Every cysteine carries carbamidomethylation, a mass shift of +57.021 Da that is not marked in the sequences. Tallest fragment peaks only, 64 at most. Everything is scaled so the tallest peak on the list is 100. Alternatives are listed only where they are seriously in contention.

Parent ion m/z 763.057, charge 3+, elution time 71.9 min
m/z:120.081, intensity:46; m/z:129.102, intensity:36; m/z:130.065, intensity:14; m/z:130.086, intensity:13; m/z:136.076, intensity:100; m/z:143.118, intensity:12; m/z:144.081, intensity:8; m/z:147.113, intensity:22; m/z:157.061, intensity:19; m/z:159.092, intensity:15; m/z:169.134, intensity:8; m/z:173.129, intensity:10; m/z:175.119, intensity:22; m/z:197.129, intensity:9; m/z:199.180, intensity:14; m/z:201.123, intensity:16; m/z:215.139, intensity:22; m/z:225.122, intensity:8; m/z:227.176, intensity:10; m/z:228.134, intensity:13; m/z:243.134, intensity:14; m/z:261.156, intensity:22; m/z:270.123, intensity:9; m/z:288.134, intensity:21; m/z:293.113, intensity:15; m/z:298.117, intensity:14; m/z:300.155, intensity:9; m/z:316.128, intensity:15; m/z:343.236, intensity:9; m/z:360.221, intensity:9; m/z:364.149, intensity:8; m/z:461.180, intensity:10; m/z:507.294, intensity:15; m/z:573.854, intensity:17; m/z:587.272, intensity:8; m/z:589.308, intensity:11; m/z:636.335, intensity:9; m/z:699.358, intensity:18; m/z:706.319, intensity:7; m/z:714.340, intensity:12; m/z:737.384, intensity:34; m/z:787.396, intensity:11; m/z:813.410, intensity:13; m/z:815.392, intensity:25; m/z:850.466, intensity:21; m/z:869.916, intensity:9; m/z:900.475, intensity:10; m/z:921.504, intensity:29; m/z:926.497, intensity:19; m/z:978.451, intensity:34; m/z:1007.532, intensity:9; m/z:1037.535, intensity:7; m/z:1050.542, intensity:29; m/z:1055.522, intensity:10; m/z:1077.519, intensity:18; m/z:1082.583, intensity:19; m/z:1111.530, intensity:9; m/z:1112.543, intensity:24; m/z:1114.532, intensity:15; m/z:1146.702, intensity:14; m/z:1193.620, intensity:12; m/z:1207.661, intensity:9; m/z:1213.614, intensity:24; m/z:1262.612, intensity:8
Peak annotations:
* 136.08 = immonium Y
* 129.10 = y1-H2O
* 978.45 = b8
* 815.39 = b7
* 147.11 = y1
* 1082.58 = y10
* 926.50 = y8
* 1077.52 = b9
* 813.41 = y7
* 130.09 = y1-NH3
* 1193.62 = y11-NH3
* 714.34 = b6
* 589.31 = y5
* 787.40 = a7
* 300.16 = b5++
* 1262.61 = b11
Sequences that fit:
1. DDRVIDTYVQGVLSHVDVEK: 99%
Theoretical neutral mass: 2286.1492 Da
Share of listed intensity explained: 34%
Bonds covered: 11 of 19
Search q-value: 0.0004
Order not fixed by the main ion series: D1-I5, S14-H15, V16-E19

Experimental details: Recorded for this sample: organism: Metallosphaera javensis; material: whole cells; treatment: none (host monoculture). The sample was digested using trypsin. MS instrument: Orbitrap Exploris 480 | fragmentation: HCD.